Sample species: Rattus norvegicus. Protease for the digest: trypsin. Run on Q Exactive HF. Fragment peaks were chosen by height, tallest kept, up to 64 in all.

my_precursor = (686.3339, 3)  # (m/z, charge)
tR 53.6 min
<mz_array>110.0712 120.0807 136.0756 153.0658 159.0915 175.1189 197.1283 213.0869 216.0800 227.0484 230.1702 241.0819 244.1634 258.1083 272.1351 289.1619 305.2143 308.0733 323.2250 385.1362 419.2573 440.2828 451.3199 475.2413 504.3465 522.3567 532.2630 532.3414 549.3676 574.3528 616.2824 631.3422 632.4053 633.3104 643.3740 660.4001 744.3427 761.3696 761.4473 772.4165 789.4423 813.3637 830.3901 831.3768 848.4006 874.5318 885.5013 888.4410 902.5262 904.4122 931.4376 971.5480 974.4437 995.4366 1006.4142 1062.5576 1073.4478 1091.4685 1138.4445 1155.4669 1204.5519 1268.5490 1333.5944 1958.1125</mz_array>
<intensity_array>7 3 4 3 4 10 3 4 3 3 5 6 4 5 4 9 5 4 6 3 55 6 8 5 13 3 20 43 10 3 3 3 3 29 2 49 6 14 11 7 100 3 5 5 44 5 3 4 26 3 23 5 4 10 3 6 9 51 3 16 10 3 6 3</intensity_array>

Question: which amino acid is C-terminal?
Arginine, R.

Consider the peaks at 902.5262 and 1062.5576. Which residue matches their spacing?
That is a gap of 160.0314, so it matches cysteine (C) with carbamidomethylation (residue mass 160.0306).

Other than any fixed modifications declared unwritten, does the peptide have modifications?
Yes. To report: a TMTpro tag on the N-terminus, carbamidomethylation on C6 and oxidation on M7.

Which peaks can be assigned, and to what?
175.1189 -> y1+; 289.1619 -> y2+; 475.2413 -> y3+; 532.2630 -> y4+; 633.3104 -> y5+; 761.3696 -> y6+; 848.4006 -> y7+; 995.4366 -> y8+; 1155.4669 -> y9+; 1268.5490 -> y10+; 419.2573 -> b1+; 532.3414 -> b2+; 660.4001 -> b3+; 789.4423 -> b4+; 902.5262 -> b5+; 1062.5576 -> b6+; 272.1351 -> y2-NH3+; 616.2824 -> y5-NH3+; 744.3427 -> y6-NH3+; 830.3901 -> y7-H2O+; 831.3768 -> y7-NH3+; 931.4376 -> y8-CH4SO+; 1091.4685 -> y9-CH4SO+; 1138.4445 -> y9-NH3+; 1204.5519 -> y10-CH4SO+; 1333.5944 -> y11-CH4SO+; 643.3740 -> b3-NH3+; 772.4165 -> b4-NH3+; 885.5013 -> b5-NH3+; 504.3465 -> a2+; 632.4053 -> a3+; 761.4473 -> a4+; 874.5318 -> a5+; 258.1083 -> int. QE; 308.0733 -> int. C[Carbamidomethyl]M[Oxidation]; 159.0915 -> immonium W; 305.2143 -> cleaved tag

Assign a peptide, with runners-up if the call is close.
[TMTpro]-NIQEIC[Carbamidomethyl]M[Oxidation]SQTGWNR
Posterior probability: 99%

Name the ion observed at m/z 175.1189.
That's y1+ at m/z 175.1189, in other words the last residue (R), charge 1+.

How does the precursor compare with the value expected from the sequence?
Calc. m/z 686.3336, error +0.4 ppm.

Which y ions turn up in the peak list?
y1, y2, y3, y4, y5, y6, y7, y8, y9 and y10.